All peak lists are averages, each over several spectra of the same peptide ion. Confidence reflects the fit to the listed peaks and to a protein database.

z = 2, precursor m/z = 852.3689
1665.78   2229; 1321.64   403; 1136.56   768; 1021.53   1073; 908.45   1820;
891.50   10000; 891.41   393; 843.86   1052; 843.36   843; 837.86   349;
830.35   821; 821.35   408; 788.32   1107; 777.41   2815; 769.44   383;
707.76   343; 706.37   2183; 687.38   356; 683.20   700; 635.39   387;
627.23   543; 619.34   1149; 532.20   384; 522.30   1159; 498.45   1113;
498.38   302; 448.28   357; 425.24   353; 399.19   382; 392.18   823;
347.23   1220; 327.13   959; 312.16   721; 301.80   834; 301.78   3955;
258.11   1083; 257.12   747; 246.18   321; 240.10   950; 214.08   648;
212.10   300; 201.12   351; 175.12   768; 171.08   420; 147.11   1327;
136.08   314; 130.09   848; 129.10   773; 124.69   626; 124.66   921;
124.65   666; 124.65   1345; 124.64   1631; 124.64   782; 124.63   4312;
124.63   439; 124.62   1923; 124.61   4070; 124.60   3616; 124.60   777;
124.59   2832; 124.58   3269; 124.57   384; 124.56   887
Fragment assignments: y1 +K 147.11, y2 +V 246.18, y3 +T 347.23, y4 +T 448.28, y6 +GN 619.34, y7 +S 706.37, y8 +A 777.41, y9 +M 908.45, y10 +L 1021.53, y11 +D 1136.56, y13 +GQ 1321.64, b7 683.20, y1-H2O 129.10, y1-NH3 130.09, precursor-H2O++ 843.36, precursor-NH3++ 843.86
Ranking:
  AGSS(ph)GQDLMASGNTTVK [0.65]
  AGS(ph)SGQDLMASGNTTVK [0.35]
Protein's organism: Escherichia coli

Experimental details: Derived from Escherichia coli. Which fragmentation method? HCD.